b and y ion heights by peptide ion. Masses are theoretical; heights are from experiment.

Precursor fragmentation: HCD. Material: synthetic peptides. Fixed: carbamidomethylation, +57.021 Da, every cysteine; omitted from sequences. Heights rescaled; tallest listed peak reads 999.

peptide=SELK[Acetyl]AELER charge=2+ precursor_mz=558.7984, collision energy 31
175.12 90 y1+
217.08 440 b2+
304.16 60 y2+
330.17 70 b3+
394.22 100 y6++
417.25 120 y3+
450.76 240 y7++
500.27 50 b4+
546.29 240 y4+
571.31 10 b5+
617.33 999 y5+
787.43 619 y6+
900.51 470 y7+

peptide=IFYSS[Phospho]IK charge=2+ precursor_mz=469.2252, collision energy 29
147.11 999 y1+
260.20 270 y2+
261.16 130 b2+
677.29 210 y5+
678.25 120 b5+
791.34 160 b6+
824.36 190 y6+

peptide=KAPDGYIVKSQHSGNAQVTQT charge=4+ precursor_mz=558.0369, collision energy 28
120.07 383 y1+
200.14 150 b2+
248.12 166 y2+
349.17 50 y3+
373.20 17 b7++
412.22 50 b4+
422.73 17 b8++
442.24 33 b12+++
471.25 33 b13+++
528.27 133 b15+++
551.95 433 b16+++
594.64 999 b17+++
627.66 200 b18+++
632.30 100 b6+
661.34 166 b19+++
662.85 50 b12++
704.03 17 b20+++
734.88 17 b14++
745.39 117 b7+
818.40 17 y8+
827.42 233 b16++
844.46 33 b8+
891.45 400 b17++
940.98 67 b18++
991.51 33 b19++

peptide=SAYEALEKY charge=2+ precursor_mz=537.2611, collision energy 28
159.08 440 b2+
182.08 210 y1+
310.18 350 y2+
322.14 210 b3+
439.22 200 y3+
451.18 110 b4+
458.23 370 y7++
493.75 10 y8++
522.22 130 b5+
552.30 250 y4+
623.34 849 y5+
635.30 80 b6+
752.38 679 y6+
764.35 70 b7+
892.44 10 b8+
915.45 999 y7+
986.48 80 y8+

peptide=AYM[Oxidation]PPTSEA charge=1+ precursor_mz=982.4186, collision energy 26
382.14 30 b3+
479.20 20 b4+
504.23 30 y5+
601.28 999 y6+
677.30 10 b6+
748.32 70 y7+
764.33 40 b7+
893.37 30 b8+

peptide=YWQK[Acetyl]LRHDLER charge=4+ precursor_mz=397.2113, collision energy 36
175.12 999 y1+
304.16 320 y2+
335.17 170 y5++
413.22 220 y6++
417.25 889 y3+
469.76 519 y7++
532.27 539 y4+
554.81 629 y8++
618.84 759 y9++
669.33 370 y5+

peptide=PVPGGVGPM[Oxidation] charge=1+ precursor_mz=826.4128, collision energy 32
166.05 40 y1+
197.13 50 b2+
263.11 350 y2+
320.13 460 y3+
408.22 60 b5+
419.20 70 y4+
476.22 50 y5+
507.29 90 b6+
533.24 30 y6+
564.31 60 b7+
630.29 999 y7+
729.36 30 y8+

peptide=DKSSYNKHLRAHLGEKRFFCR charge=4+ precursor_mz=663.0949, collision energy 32
175.12 65 y1+
244.13 104 b2+
331.16 39 b3+
457.24 298 y6++
563.98 26 y13+++
609.66 52 y14+++
615.32 13 b10++
652.36 52 y15+++
690.37 39 y16+++
744.73 104 y17+++
772.41 39 b19+++
773.74 324 y18+++
785.39 26 y5+
802.75 999 y19+++
868.95 65 b15++

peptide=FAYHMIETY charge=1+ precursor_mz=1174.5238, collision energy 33
182.08 10 y1+
219.11 40 b2+
283.13 20 y2+
519.24 729 b4+
650.28 999 b5+
763.36 370 b6+
793.35 130 y6+
892.40 210 b7+
956.42 20 y7+
993.45 50 b8+

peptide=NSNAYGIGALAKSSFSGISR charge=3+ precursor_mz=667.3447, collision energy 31
175.12 80 y1+
202.08 350 b2+
316.13 150 b3+
387.16 180 b4+
432.26 40 y4+
484.76 70 y9++
519.29 80 y5+
520.28 100 y10++
576.82 110 y11++
612.34 100 y12++
640.85 549 y13++
666.36 60 y6+
697.39 150 y14++
725.90 999 y15++
753.39 200 y7+
807.44 939 y16++
840.42 599 y8+
842.95 490 y17++
899.98 410 y18++
943.49 70 y19++
968.52 310 y9+
1039.55 400 y10+
1152.64 170 y11+
1223.67 70 y12+
1280.70 310 y13+
1450.80 40 y15+